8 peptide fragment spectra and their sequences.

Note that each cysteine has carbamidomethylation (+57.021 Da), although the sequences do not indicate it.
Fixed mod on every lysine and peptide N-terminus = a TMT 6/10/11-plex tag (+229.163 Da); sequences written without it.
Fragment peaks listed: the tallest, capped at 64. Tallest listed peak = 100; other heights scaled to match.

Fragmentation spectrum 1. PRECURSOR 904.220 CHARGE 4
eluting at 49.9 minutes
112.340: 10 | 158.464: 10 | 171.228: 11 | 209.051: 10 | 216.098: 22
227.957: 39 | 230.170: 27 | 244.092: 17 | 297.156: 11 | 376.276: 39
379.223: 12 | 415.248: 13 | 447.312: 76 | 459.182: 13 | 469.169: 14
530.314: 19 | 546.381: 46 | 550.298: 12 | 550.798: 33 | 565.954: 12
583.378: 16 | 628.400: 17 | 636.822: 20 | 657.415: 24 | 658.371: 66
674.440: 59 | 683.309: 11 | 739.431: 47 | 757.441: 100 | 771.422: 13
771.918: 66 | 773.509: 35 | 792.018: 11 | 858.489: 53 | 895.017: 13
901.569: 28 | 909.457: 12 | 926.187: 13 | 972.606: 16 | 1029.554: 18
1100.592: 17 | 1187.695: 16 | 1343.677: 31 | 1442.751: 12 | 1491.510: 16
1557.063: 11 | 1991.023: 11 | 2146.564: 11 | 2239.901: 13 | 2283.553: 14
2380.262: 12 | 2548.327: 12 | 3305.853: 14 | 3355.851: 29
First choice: AASAQVTGNADGAVSQSQGSGGPAQSQAQVQVAK
ID confidence: 0.90
Modifications: only the fixed ones
Calculated monoisotopic mass: 3612.8498 Da
Share of listed intensity explained: 60%
Bonds covered: 16 of 33
Order not fixed by the main ion series: A1-A4, G8-N9, D11-A13, S15-Q25, S26-Q27
Assignments:
112.340: 10 "unassigned" | 158.464: 10 "unassigned" | 171.228: 11 "unassigned" | 209.051: 10 "unassigned" | 216.098: 22 "internal-SQ"
227.957: 39 "unassigned" | 230.170: 27 "cleaved tag" | 244.092: 17 "internal-ADG" | 297.156: 11 "internal-PAQ" | 376.276: 39 "y1"
379.223: 12 "unassigned" | 415.248: 13 "unassigned" | 447.312: 76 "y2" | 459.182: 13 "unassigned" | 469.169: 14 "unassigned"
530.314: 19 "b4" | 546.381: 46 "y3" | 550.298: 12 "unassigned" | 550.798: 33 "unassigned" | 565.954: 12 "unassigned"
583.378: 16 "unassigned" | 628.400: 17 "unassigned" | 636.822: 20 "unassigned" | 657.415: 24 "y4-NH3" | 658.371: 66 "b5"
674.440: 59 "y4" | 683.309: 11 "unassigned" | 739.431: 47 "b6-H2O" | 757.441: 100 "b6" | 771.422: 13 "unassigned"
771.918: 66 "unassigned" | 773.509: 35 "y5" | 792.018: 11 "unassigned" | 858.489: 53 "b7" | 895.017: 13 "unassigned"
901.569: 28 "y6" | 909.457: 12 "unassigned" | 926.187: 13 "unassigned" | 972.606: 16 "y7" | 1029.554: 18 "b9"
1100.592: 17 "b10" | 1187.695: 16 "y9" | 1343.677: 31 "b13" | 1442.751: 12 "b14" | 1491.510: 16 "unassigned"
1557.063: 11 "unassigned" | 1991.023: 11 "unassigned" | 2146.564: 11 "unassigned" | 2239.901: 13 "unassigned" | 2283.553: 14 "unassigned"
2380.262: 12 "unassigned" | 2548.327: 12 "unassigned" | 3305.853: 14 "unassigned" | 3355.851: 29 "unassigned"

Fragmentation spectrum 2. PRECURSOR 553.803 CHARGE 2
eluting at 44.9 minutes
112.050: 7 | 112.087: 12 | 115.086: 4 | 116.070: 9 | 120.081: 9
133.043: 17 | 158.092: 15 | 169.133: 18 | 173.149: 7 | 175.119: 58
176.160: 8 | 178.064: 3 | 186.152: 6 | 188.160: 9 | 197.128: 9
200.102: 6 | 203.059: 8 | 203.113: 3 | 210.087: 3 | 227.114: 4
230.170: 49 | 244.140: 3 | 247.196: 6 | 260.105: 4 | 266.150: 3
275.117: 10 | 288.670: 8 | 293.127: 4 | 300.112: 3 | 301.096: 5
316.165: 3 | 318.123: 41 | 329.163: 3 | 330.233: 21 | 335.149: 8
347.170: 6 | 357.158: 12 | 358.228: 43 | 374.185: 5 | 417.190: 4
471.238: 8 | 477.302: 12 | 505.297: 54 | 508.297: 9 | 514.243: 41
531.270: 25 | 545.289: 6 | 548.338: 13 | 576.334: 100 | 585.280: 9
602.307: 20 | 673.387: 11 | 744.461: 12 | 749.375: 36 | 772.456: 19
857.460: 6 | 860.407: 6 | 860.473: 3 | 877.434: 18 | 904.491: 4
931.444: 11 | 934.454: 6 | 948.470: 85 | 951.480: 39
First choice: QFAPVCR
ID confidence: 0.99
Modifications: only the fixed ones
Calculated monoisotopic mass: 1105.5905 Da
Share of listed intensity explained: 68%
Bonds covered: 6 of 6
Order not fixed by the main ion series: none
Assignments:
112.050: 7 "unassigned" | 112.087: 12 "imm(R-NH3)" | 115.086: 4 "unassigned" | 116.070: 9 "unassigned" | 120.081: 9 "imm(F)"
133.043: 17 "imm(C(cam))" | 158.092: 15 "y1-NH3" | 169.133: 18 "internal-PV-CO" | 173.149: 7 "unassigned" | 175.119: 58 "y1"
176.160: 8 "unassigned" | 178.064: 3 "unassigned" | 186.152: 6 "unassigned" | 188.160: 9 "unassigned" | 197.128: 9 "internal-PV"
200.102: 6 "unassigned" | 203.059: 8 "unassigned" | 203.113: 3 "unassigned" | 210.087: 3 "unassigned" | 227.114: 4 "unassigned"
230.170: 49 "cleaved tag" | 244.140: 3 "unassigned" | 247.196: 6 "unassigned" | 260.105: 4 "internal-VC" | 266.150: 3 "unassigned"
275.117: 10 "unassigned" | 288.670: 8 "unassigned" | 293.127: 4 "unassigned" | 300.112: 3 "unassigned" | 301.096: 5 "unassigned"
316.165: 3 "internal-FAP" | 318.123: 41 "y2-NH3" | 329.163: 3 "unassigned" | 330.233: 21 "a1" | 335.149: 8 "y2"
347.170: 6 "unassigned" | 357.158: 12 "internal-PVC" | 358.228: 43 "b1" | 374.185: 5 "unassigned" | 417.190: 4 "y3-NH3"
471.238: 8 "unassigned" | 477.302: 12 "a2" | 505.297: 54 "b2" | 508.297: 9 "unassigned" | 514.243: 41 "y4-NH3"
531.270: 25 "y4" | 545.289: 6 "p-NH3++" | 548.338: 13 "a3" | 576.334: 100 "b3" | 585.280: 9 "y5-NH3"
602.307: 20 "y5" | 673.387: 11 "b4" | 744.461: 12 "a5" | 749.375: 36 "y6" | 772.456: 19 "b5"
857.460: 6 "unassigned" | 860.407: 6 "unassigned" | 860.473: 3 "unassigned" | 877.434: 18 "unassigned" | 904.491: 4 "unassigned"
931.444: 11 "unassigned" | 934.454: 6 "unassigned" | 948.470: 85 "unassigned" | 951.480: 39 "unassigned"

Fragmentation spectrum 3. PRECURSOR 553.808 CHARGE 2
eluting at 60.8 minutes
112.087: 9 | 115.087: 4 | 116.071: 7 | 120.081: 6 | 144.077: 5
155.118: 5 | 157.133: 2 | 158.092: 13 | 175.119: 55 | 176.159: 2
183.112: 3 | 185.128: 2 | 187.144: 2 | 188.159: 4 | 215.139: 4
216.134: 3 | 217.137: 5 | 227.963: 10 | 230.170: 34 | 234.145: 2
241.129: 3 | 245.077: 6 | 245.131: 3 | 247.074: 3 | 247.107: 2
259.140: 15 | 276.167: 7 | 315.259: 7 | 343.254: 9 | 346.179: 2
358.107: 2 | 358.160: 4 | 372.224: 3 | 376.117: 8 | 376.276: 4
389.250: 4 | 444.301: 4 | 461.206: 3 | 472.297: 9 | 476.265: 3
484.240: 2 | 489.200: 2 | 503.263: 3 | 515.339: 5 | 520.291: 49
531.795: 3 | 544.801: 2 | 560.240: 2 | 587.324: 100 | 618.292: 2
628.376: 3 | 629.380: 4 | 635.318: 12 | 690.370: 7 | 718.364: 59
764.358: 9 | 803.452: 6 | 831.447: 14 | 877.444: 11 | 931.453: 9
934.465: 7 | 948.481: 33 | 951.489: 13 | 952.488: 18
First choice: LEDMITR
ID confidence: 0.99
Modifications: only the fixed ones
Calculated monoisotopic mass: 1105.6004 Da
Share of listed intensity explained: 72%
Bonds covered: 6 of 6
Order not fixed by the main ion series: none
Assignments:
112.087: 9 "imm(R-NH3)" | 115.087: 4 "unassigned" | 116.071: 7 "unassigned" | 120.081: 6 "unassigned" | 144.077: 5 "unassigned"
155.118: 5 "unassigned" | 157.133: 2 "unassigned" | 158.092: 13 "y1-NH3" | 175.119: 55 "y1" | 176.159: 2 "unassigned"
183.112: 3 "unassigned" | 185.128: 2 "unassigned" | 187.144: 2 "internal-IT-CO" | 188.159: 4 "unassigned" | 215.139: 4 "internal-IT"
216.134: 3 "unassigned" | 217.137: 5 "internal-MI-CO" | 227.963: 10 "unassigned" | 230.170: 34 "cleaved tag" | 234.145: 2 "unassigned"
241.129: 3 "unassigned" | 245.077: 6 "internal-ED" | 245.131: 3 "internal-MI" | 247.074: 3 "internal-DM" | 247.107: 2 "unassigned"
259.140: 15 "y2-NH3" | 276.167: 7 "y2" | 315.259: 7 "a1" | 343.254: 9 "b1" | 346.179: 2 "internal-MIT"
358.107: 2 "internal-EDM-H2O" | 358.160: 4 "unassigned" | 372.224: 3 "y3-NH3" | 376.117: 8 "internal-EDM" | 376.276: 4 "unassigned"
389.250: 4 "y3" | 444.301: 4 "a2" | 461.206: 3 "internal-DMIT" | 472.297: 9 "b2" | 476.265: 3 "unassigned"
484.240: 2 "unassigned" | 489.200: 2 "internal-EDMI" | 503.263: 3 "y4-NH3" | 515.339: 5 "unassigned" | 520.291: 49 "y4"
531.795: 3 "unassigned" | 544.801: 2 "p-H2O++" | 560.240: 2 "unassigned" | 587.324: 100 "b3" | 618.292: 2 "y5-NH3"
628.376: 3 "unassigned" | 629.380: 4 "unassigned" | 635.318: 12 "y5" | 690.370: 7 "a4" | 718.364: 59 "b4"
764.358: 9 "y6" | 803.452: 6 "a5" | 831.447: 14 "b5" | 877.444: 11 "unassigned" | 931.453: 9 "unassigned"
934.465: 7 "unassigned" | 948.481: 33 "unassigned" | 951.489: 13 "unassigned" | 952.488: 18 "unassigned"

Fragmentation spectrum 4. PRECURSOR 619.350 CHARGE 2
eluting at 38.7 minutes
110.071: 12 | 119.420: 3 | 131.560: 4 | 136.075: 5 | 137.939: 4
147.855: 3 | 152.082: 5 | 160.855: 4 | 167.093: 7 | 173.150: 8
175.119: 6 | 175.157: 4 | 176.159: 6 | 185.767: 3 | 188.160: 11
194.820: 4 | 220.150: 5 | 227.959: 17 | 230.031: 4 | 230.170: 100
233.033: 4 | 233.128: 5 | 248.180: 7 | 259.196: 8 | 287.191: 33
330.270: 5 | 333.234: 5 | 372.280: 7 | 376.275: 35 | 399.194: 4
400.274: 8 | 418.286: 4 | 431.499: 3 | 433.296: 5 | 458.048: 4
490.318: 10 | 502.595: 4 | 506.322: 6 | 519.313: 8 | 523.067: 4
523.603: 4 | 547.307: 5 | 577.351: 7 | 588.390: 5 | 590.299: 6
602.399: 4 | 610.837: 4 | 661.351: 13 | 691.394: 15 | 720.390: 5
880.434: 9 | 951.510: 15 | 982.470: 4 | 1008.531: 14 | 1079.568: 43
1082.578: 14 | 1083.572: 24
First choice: GPYNSGGK
ID confidence: 0.99
Modifications: only the fixed ones
Calculated monoisotopic mass: 1236.6868 Da
Share of listed intensity explained: 46%
Bonds covered: 6 of 7
Order not fixed by the main ion series: P2-Y3
Assignments:
110.071: 12 "unassigned" | 119.420: 3 "unassigned" | 131.560: 4 "unassigned" | 136.075: 5 "imm(Y)" | 137.939: 4 "unassigned"
147.855: 3 "unassigned" | 152.082: 5 "unassigned" | 160.855: 4 "unassigned" | 167.093: 7 "unassigned" | 173.150: 8 "unassigned"
175.119: 6 "unassigned" | 175.157: 4 "unassigned" | 176.159: 6 "unassigned" | 185.767: 3 "unassigned" | 188.160: 11 "unassigned"
194.820: 4 "unassigned" | 220.150: 5 "unassigned" | 227.959: 17 "unassigned" | 230.031: 4 "unassigned" | 230.170: 100 "cleaved tag"
233.033: 4 "unassigned" | 233.128: 5 "unassigned" | 248.180: 7 "unassigned" | 259.196: 8 "a1" | 287.191: 33 "b1"
330.270: 5 "unassigned" | 333.234: 5 "unassigned" | 372.280: 7 "unassigned" | 376.275: 35 "y1" | 399.194: 4 "unassigned"
400.274: 8 "unassigned" | 418.286: 4 "unassigned" | 431.499: 3 "unassigned" | 433.296: 5 "y2" | 458.048: 4 "unassigned"
490.318: 10 "y3" | 502.595: 4 "unassigned" | 506.322: 6 "unassigned" | 519.313: 8 "a3" | 523.067: 4 "unassigned"
523.603: 4 "unassigned" | 547.307: 5 "b3" | 577.351: 7 "y4" | 588.390: 5 "unassigned" | 590.299: 6 "unassigned"
602.399: 4 "unassigned" | 610.837: 4 "p-NH3++" | 661.351: 13 "b4" | 691.394: 15 "y5" | 720.390: 5 "unassigned"
880.434: 9 "unassigned" | 951.510: 15 "y7" | 982.470: 4 "unassigned" | 1008.531: 14 "unassigned" | 1079.568: 43 "unassigned"
1082.578: 14 "unassigned" | 1083.572: 24 "unassigned"

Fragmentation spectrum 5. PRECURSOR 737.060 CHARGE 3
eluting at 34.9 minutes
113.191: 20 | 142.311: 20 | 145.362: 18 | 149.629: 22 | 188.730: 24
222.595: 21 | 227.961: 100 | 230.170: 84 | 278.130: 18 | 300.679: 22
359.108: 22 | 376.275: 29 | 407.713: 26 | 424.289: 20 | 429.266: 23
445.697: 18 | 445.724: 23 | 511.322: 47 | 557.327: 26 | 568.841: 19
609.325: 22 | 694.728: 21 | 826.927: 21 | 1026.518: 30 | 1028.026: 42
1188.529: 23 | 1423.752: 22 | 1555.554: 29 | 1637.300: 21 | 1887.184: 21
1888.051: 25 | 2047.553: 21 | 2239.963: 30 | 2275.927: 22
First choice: AQQTQGDDDSSNKK
ID confidence: 0.99
Modifications: only the fixed ones
Calculated monoisotopic mass: 2208.1591 Da
Share of listed intensity explained: 33%
Bonds covered: 7 of 13
Order not fixed by the main ion series: A1-Q2, T4-Q5, G6-D8, N12-K13
Assignments:
113.191: 20 "unassigned" | 142.311: 20 "unassigned" | 145.362: 18 "unassigned" | 149.629: 22 "unassigned" | 188.730: 24 "unassigned"
222.595: 21 "unassigned" | 227.961: 100 "unassigned" | 230.170: 84 "cleaved tag" | 278.130: 18 "unassigned" | 300.679: 22 "unassigned"
359.108: 22 "unassigned" | 376.275: 29 "y1" | 407.713: 26 "unassigned" | 424.289: 20 "y3++" | 429.266: 23 "b2"
445.697: 18 "unassigned" | 445.724: 23 "unassigned" | 511.322: 47 "y5++" | 557.327: 26 "b3" | 568.841: 19 "y6++"
609.325: 22 "unassigned" | 694.728: 21 "unassigned" | 826.927: 21 "y11++" | 1026.518: 30 "unassigned" | 1028.026: 42 "unassigned"
1188.529: 23 "b9" | 1423.752: 22 "y9" | 1555.554: 29 "unassigned" | 1637.300: 21 "unassigned" | 1887.184: 21 "unassigned"
1888.051: 25 "unassigned" | 2047.553: 21 "unassigned" | 2239.963: 30 "unassigned" | 2275.927: 22 "unassigned"

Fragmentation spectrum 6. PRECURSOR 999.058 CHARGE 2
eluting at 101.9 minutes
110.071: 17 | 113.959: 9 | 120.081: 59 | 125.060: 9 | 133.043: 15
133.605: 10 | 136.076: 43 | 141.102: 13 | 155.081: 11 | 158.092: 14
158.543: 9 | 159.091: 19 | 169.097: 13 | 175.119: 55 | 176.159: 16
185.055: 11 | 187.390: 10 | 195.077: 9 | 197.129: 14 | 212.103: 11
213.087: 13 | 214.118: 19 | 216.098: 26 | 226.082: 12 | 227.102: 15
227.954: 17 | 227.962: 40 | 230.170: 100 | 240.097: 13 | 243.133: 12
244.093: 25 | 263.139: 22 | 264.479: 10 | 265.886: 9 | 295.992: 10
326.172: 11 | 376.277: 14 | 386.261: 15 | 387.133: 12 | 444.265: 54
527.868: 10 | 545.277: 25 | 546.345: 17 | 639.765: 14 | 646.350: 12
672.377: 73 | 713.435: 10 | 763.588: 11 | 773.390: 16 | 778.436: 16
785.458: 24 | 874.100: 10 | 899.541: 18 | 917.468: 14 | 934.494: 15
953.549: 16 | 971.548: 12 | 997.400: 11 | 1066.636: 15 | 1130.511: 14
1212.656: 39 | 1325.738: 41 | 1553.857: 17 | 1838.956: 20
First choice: VDIDLPAILVNVSEDR
ID confidence: 0.90
Modifications: only the fixed ones
Calculated monoisotopic mass: 1996.1044 Da
Share of listed intensity explained: 36%
Bonds covered: 6 of 15
Order not fixed by the main ion series: V1-D2, I3-D4, P6-A7, L9-D15
Assignments:
110.071: 17 "unassigned" | 113.959: 9 "unassigned" | 120.081: 59 "unassigned" | 125.060: 9 "unassigned" | 133.043: 15 "unassigned"
133.605: 10 "unassigned" | 136.076: 43 "unassigned" | 141.102: 13 "unassigned" | 155.081: 11 "unassigned" | 158.092: 14 "y1-NH3"
158.543: 9 "unassigned" | 159.091: 19 "unassigned" | 169.097: 13 "unassigned" | 175.119: 55 "y1" | 176.159: 16 "unassigned"
185.055: 11 "unassigned" | 187.390: 10 "unassigned" | 195.077: 9 "unassigned" | 197.129: 14 "unassigned" | 212.103: 11 "unassigned"
213.087: 13 "unassigned" | 214.118: 19 "unassigned" | 216.098: 26 "unassigned" | 226.082: 12 "unassigned" | 227.102: 15 "unassigned"
227.954: 17 "unassigned" | 227.962: 40 "unassigned" | 230.170: 100 "cleaved tag" | 240.097: 13 "unassigned" | 243.133: 12 "unassigned"
244.093: 25 "unassigned" | 263.139: 22 "unassigned" | 264.479: 10 "unassigned" | 265.886: 9 "unassigned" | 295.992: 10 "unassigned"
326.172: 11 "internal-DLP" | 376.277: 14 "unassigned" | 386.261: 15 "unassigned" | 387.133: 12 "unassigned" | 444.265: 54 "b2"
527.868: 10 "unassigned" | 545.277: 25 "unassigned" | 546.345: 17 "unassigned" | 639.765: 14 "unassigned" | 646.350: 12 "unassigned"
672.377: 73 "b4" | 713.435: 10 "unassigned" | 763.588: 11 "unassigned" | 773.390: 16 "unassigned" | 778.436: 16 "unassigned"
785.458: 24 "b5" | 874.100: 10 "unassigned" | 899.541: 18 "unassigned" | 917.468: 14 "unassigned" | 934.494: 15 "unassigned"
953.549: 16 "b7" | 971.548: 12 "unassigned" | 997.400: 11 "unassigned" | 1066.636: 15 "b8" | 1130.511: 14 "unassigned"
1212.656: 39 "y11" | 1325.738: 41 "y12" | 1553.857: 17 "y14" | 1838.956: 20 "unassigned"

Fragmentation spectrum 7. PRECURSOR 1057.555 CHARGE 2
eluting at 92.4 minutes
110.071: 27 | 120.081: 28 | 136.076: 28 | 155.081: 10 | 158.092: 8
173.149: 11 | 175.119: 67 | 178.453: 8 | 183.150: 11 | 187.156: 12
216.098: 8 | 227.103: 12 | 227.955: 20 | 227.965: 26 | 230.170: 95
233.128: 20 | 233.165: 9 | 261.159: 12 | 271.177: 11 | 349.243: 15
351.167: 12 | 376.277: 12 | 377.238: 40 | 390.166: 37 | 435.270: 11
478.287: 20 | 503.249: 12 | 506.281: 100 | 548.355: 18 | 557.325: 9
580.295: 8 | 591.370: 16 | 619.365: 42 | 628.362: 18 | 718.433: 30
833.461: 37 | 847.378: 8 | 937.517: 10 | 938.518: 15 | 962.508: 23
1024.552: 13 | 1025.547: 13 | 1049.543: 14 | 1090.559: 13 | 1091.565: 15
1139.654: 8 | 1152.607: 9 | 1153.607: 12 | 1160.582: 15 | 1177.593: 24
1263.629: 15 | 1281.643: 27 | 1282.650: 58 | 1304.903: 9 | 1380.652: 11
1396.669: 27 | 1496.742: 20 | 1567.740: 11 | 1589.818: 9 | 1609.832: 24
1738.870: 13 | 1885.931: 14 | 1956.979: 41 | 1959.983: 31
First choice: FEIVDEQSPYEIFIR
ID confidence: 0.99
Modifications: only the fixed ones
Calculated monoisotopic mass: 2113.0935 Da
Share of listed intensity explained: 62%
Bonds covered: 11 of 14
Order not fixed by the main ion series: P9-E11, F13-I14
Assignments:
110.071: 27 "unassigned" | 120.081: 28 "imm(F)" | 136.076: 28 "imm(Y)" | 155.081: 10 "unassigned" | 158.092: 8 "y1-NH3"
173.149: 11 "unassigned" | 175.119: 67 "y1" | 178.453: 8 "unassigned" | 183.150: 11 "unassigned" | 187.156: 12 "unassigned"
216.098: 8 "internal-QS" | 227.103: 12 "unassigned" | 227.955: 20 "unassigned" | 227.965: 26 "unassigned" | 230.170: 95 "cleaved tag"
233.128: 20 "unassigned" | 233.165: 9 "internal-IF-CO" | 261.159: 12 "internal-IF" | 271.177: 11 "y2-NH3" | 349.243: 15 "a1"
351.167: 12 "unassigned" | 376.277: 12 "unassigned" | 377.238: 40 "b1" | 390.166: 37 "internal-PYE" | 435.270: 11 "y3"
478.287: 20 "a2" | 503.249: 12 "internal-PYEI" | 506.281: 100 "b2" | 548.355: 18 "y4" | 557.325: 9 "unassigned"
580.295: 8 "unassigned" | 591.370: 16 "a3" | 619.365: 42 "b3" | 628.362: 18 "unassigned" | 718.433: 30 "b4"
833.461: 37 "b5" | 847.378: 8 "unassigned" | 937.517: 10 "y7" | 938.518: 15 "unassigned" | 962.508: 23 "b6"
1024.552: 13 "y8" | 1025.547: 13 "y8 M+1" | 1049.543: 14 "unassigned" | 1090.559: 13 "b7" | 1091.565: 15 "b7 M+1"
1139.654: 8 "unassigned" | 1152.607: 9 "y9" | 1153.607: 12 "y9 M+1" | 1160.582: 15 "unassigned" | 1177.593: 24 "b8"
1263.629: 15 "y10-H2O" | 1281.643: 27 "y10" | 1282.650: 58 "unassigned" | 1304.903: 9 "unassigned" | 1380.652: 11 "unassigned"
1396.669: 27 "y11" | 1496.742: 20 "unassigned" | 1567.740: 11 "unassigned" | 1589.818: 9 "unassigned" | 1609.832: 24 "unassigned"
1738.870: 13 "unassigned" | 1885.931: 14 "unassigned" | 1956.979: 41 "unassigned" | 1959.983: 31 "unassigned"

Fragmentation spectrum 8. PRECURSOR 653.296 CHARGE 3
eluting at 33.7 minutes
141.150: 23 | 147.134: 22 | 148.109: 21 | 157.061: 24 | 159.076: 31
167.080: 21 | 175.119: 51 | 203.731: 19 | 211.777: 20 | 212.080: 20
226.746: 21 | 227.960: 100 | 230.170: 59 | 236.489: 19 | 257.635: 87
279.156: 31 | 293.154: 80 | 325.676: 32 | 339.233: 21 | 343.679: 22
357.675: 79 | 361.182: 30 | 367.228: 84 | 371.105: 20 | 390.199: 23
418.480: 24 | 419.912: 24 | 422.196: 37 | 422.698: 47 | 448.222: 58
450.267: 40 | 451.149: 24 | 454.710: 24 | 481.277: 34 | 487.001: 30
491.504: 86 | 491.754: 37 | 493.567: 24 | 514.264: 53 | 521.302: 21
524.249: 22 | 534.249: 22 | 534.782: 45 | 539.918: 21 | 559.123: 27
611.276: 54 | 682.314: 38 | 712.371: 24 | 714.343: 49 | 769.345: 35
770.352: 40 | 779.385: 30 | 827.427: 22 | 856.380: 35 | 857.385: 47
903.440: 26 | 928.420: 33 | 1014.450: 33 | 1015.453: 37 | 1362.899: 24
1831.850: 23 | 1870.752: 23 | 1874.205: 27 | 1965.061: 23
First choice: HM[Oxidation]AEETSASSASYGER
ID confidence: 0.99
Modifications: oxidation on M2
Calculated monoisotopic mass: 1956.8686 Da
Share of listed intensity explained: 43%
Bonds covered: 13 of 15
Order not fixed by the main ion series: S7-A8, G14-E15
Assignments:
141.150: 23 "unassigned" | 147.134: 22 "unassigned" | 148.109: 21 "unassigned" | 157.061: 24 "unassigned" | 159.076: 31 "unassigned"
167.080: 21 "unassigned" | 175.119: 51 "y1" | 203.731: 19 "unassigned" | 211.777: 20 "unassigned" | 212.080: 20 "unassigned"
226.746: 21 "unassigned" | 227.960: 100 "unassigned" | 230.170: 59 "cleaved tag" | 236.489: 19 "unassigned" | 257.635: 87 "b2++"
279.156: 31 "unassigned" | 293.154: 80 "b3++" | 325.676: 32 "unassigned" | 339.233: 21 "a1" | 343.679: 22 "unassigned"
357.675: 79 "b4++" | 361.182: 30 "y3" | 367.228: 84 "b1" | 371.105: 20 "unassigned" | 390.199: 23 "unassigned"
418.480: 24 "unassigned" | 419.912: 24 "unassigned" | 422.196: 37 "b5++" | 422.698: 47 "unassigned" | 448.222: 58 "unassigned"
450.267: 40 "b2-CH4SO" | 451.149: 24 "unassigned" | 454.710: 24 "unassigned" | 481.277: 34 "unassigned" | 487.001: 30 "unassigned"
491.504: 86 "unassigned" | 491.754: 37 "unassigned" | 493.567: 24 "unassigned" | 514.264: 53 "b2" | 521.302: 21 "b3-CH4SO"
524.249: 22 "y4" | 534.249: 22 "unassigned" | 534.782: 45 "unassigned" | 539.918: 21 "unassigned" | 559.123: 27 "unassigned"
611.276: 54 "y5" | 682.314: 38 "y6" | 712.371: 24 "unassigned" | 714.343: 49 "b4" | 769.345: 35 "y7"
770.352: 40 "unassigned" | 779.385: 30 "b5-CH4SO" | 827.427: 22 "unassigned" | 856.380: 35 "y8" | 857.385: 47 "unassigned"
903.440: 26 "unassigned" | 928.420: 33 "unassigned" | 1014.450: 33 "y10" | 1015.453: 37 "y10 M+1" | 1362.899: 24 "unassigned"
1831.850: 23 "unassigned" | 1870.752: 23 "unassigned" | 1874.205: 27 "unassigned" | 1965.061: 23 "unassigned"

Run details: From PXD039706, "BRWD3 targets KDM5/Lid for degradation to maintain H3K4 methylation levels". The sample analysed here came from Drosophila melanogaster. Conditions of this sample: material: embryos; time: 18-24 h after egg laying; extract: anti-HA immunoprecipitation; mixed conditions: BRWD3-HA IP and Oregon-R control IP, 3 replicates each. Proteins were subjected to digestion with trypsin. For these measurements the instrument was Orbitrap Fusion and fragmentation was done by HCD.